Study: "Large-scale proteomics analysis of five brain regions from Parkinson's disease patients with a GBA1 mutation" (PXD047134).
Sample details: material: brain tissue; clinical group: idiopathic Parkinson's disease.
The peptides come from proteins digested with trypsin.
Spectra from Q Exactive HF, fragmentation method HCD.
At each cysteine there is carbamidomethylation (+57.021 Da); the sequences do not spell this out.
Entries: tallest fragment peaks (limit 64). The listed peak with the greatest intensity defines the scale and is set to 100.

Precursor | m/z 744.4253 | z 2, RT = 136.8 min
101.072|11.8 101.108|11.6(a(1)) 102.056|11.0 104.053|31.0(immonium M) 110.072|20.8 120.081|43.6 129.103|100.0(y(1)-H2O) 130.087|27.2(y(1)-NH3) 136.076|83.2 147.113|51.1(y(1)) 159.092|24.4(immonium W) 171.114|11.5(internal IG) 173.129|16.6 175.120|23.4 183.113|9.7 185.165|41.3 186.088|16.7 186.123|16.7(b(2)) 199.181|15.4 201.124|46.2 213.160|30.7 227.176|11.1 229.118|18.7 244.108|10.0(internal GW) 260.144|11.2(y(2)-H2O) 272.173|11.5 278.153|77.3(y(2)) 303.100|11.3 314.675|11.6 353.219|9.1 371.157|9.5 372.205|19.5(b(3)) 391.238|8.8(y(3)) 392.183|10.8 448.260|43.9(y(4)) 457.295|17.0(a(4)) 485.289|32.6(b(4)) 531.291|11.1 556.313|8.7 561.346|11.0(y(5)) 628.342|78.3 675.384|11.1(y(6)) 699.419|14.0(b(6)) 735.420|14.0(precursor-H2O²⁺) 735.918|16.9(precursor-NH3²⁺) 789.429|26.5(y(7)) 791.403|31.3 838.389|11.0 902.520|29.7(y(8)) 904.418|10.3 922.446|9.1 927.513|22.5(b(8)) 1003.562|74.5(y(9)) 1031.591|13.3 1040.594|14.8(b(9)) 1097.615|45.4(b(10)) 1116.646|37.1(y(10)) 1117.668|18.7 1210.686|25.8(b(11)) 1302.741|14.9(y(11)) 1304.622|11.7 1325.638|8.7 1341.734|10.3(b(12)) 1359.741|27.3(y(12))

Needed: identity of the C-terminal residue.
Lysine (K).

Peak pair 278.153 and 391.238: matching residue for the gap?
Observed 113.085, residue mass 113.084, matched to leucine or isoleucine (L/I).

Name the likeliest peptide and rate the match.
{"KGWLTINNIGIMK": 0.99}
Likely also present: DLYANNVLSGGTTMYPGIADR/3 at m/z 743.36, with 175.120 y(1) | 229.118 b(2) | 392.183 b(3) | 531.291 y(5) | 628.342 y(6) | 791.403 y(7) | 922.446 y(8)